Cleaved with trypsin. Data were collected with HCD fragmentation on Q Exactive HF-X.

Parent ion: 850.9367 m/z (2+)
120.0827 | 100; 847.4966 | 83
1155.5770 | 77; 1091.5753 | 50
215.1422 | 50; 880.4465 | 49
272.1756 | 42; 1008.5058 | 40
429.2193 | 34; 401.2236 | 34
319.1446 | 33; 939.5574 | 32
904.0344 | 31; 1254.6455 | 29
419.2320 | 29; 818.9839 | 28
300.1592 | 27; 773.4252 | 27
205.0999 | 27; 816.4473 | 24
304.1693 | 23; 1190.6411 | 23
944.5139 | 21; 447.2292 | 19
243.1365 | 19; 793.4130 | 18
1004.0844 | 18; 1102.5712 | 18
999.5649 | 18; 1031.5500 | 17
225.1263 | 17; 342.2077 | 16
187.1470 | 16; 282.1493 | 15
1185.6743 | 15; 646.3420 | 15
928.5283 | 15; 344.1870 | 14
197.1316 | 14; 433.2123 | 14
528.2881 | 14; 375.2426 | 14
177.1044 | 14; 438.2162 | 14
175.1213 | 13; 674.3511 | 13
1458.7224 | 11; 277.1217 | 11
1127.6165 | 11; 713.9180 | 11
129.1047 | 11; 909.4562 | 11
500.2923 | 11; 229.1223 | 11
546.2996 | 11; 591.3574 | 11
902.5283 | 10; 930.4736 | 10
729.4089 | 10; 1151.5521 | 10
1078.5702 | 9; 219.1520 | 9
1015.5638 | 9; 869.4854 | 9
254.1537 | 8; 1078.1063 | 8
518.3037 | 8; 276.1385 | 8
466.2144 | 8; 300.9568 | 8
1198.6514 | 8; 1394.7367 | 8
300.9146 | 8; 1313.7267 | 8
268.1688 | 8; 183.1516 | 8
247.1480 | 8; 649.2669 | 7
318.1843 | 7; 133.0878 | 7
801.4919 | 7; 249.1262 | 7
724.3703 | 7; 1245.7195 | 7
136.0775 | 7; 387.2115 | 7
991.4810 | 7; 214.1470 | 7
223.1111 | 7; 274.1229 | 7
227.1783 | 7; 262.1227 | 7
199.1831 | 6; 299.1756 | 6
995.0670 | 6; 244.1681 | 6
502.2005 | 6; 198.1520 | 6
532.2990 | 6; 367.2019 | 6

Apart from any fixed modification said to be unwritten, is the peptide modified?
Yes, it bears oxidation on M12.

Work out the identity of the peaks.
y1 +R 175.1213
y2 +P 272.1756
y4 +LM[+15.9949] 532.2990
y5 +N 646.3420
y6 +F 793.4130
y7 +S 880.4465
y8 +Q 1008.5058
y9 +F 1155.5770
y10 +V 1254.6455
b2 +EI 243.1365
b3 +G 300.1592
b4 +F 447.2292
b5 +V 546.2996
y6-CH4SO 729.4089
y7-CH4SO 816.4473
y8-NH3 991.4810
y9-CH4SO 1091.5753
y10-CH4SO 1190.6411
y12-CH4SO 1394.7367
b2-H2O 225.1263
b3-H2O 282.1493
b4-H2O 429.2193
b5-H2O 528.2881
a2 215.1422
a4 419.2320
a5 518.3037
int(GFV) 304.1693
int(IGF) 318.1843
imm(F) 120.0827

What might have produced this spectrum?
EIGFVFQSFNLM[+15.9949]PR
Conf.: secure, 99%

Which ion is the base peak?
What appears at m/z 120.0827 is imm(F), namely the immonium ion of phenylalanine.

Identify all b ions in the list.
b2, b3, b4 and b5.

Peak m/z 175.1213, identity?
You are looking at y1 at m/z 175.1213, which corresponds to the last residue (R), charge 1+.